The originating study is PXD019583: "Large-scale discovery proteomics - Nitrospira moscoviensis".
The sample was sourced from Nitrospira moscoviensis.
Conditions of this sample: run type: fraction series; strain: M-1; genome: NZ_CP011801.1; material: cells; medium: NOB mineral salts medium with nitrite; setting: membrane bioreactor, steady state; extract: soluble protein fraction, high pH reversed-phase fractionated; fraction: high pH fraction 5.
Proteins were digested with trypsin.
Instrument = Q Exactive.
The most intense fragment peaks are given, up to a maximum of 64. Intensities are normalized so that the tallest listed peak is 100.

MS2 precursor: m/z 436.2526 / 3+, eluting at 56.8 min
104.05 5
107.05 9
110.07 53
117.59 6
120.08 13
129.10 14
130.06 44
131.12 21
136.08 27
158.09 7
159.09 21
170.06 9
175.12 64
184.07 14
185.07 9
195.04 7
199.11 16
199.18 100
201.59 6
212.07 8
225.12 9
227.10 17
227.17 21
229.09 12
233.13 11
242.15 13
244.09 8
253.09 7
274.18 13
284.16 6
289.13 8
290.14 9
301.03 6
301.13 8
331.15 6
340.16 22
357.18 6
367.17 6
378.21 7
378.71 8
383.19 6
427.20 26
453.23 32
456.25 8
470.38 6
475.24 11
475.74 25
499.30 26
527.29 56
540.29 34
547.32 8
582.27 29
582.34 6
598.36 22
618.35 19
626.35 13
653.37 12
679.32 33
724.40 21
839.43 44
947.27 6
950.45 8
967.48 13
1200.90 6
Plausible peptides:
  LIIQDALLHDR | 0.99
Error: -3.4 ppm
Matched intensity: 40%
Backbone bonds with an ion: 9 of 10
Protein match: O-methyltransferase, family 2:Generic methyltransferase (NITMOv2_1322, A0A0K2G9Y2)
Organism: Nitrospira moscoviensis
Neutral mass: 1305.736 Da
Interpreted peaks: {"H immonium": 110.07, "y1-NH3": 158.09, "y1": 175.12, "a2": 199.18, "b2": 227.17, "y2": 290.14, "IQD internal": 357.18, "y3": 427.20, "y8-H2O++": 475.24, "y8-NH3++": 475.74, "y4": 540.29, "y5": 653.37, "y6": 724.40, "y7": 839.43, "y8-NH3": 950.45, "y8": 967.48}
Probably co-isolated: DRLAAVPEFMR, charge 3, m/z 435.56; its peaks: y3 453.23, b4 456.25, b5 527.29, y4 582.27, y5 679.32